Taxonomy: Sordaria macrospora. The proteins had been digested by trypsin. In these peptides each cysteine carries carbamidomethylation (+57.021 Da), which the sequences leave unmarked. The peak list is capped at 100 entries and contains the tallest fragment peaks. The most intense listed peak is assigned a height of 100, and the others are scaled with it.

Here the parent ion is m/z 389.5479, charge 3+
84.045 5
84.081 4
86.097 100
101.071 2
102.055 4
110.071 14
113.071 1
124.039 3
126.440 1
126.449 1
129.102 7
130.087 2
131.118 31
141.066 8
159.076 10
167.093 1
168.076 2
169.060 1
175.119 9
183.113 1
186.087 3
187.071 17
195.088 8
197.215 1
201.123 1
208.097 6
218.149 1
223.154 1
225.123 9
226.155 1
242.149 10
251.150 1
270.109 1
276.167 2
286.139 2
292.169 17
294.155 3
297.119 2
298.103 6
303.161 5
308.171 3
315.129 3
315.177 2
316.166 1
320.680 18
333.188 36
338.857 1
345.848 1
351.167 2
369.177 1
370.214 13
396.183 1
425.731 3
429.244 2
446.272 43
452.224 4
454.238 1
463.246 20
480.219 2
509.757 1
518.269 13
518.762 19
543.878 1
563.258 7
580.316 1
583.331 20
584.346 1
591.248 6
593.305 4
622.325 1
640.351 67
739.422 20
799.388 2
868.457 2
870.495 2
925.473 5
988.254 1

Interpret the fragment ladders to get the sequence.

The precursor is at m/z 389.5479, its charge is 3+, and its neutral mass is 1165.622 Da.

y ladder from the C-terminus, baseline water + proton = 19.018:
y1 175.119: +156.101 = R
y2 276.167: +101.048 = T
y3 333.188: +57.021 = G
y4 446.272: +113.084 = L/I
y5 583.331: +137.059 = H
y6 640.351: +57.020 = G
y7 739.422: +99.071 = V
y8 868.457: +129.035 = E
Last y ion to MH+: 298.17 = unidentified residues

Reading, N- to C-terminus: [gap 298.17]EVGHLGTR (unresolved stretches are given as masses). L is written for L/I.

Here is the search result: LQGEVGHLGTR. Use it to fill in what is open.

LQG weighs 298.164, for the gap of 298.17.
Peptide mass: 1165.620 Da (calculated).

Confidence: confident, 99%
Interpreted peaks:
y1 +R: 175.119
y2 +T: 276.167
y3 +G: 333.188
y4 +L: 446.272
y5 +H: 583.331
y5(2+): 292.169
y6 +G: 640.351
y6(2+): 320.680
y7 +V: 739.422
y7(2+): 370.214
y8 +E: 868.457
y9(2+) +G: 463.246
b2 +LQ: 242.149
y3-18: 315.177
y4-17: 429.244
y8-18(2+): 425.731
y9-18(2+): 454.238
y10-18(2+): 518.269
y10-17(2+): 518.762
b2-17: 225.123
internal GT-18: 141.066
internal GT: 159.076
internal GH-28: 167.093
internal GE-18: 169.060
internal QG: 186.087
internal GE: 187.071
internal GH: 195.088
internal HL-28: 223.154
internal HL: 251.150
internal GEV: 286.139
internal VGH: 294.155
internal QGE-18: 297.119
internal GHL: 308.171
internal QGE: 315.129
Imm-E-18: 84.045
Imm-L/I: 86.097
Imm-Q: 101.071
Imm-E: 102.055
Imm-H: 110.071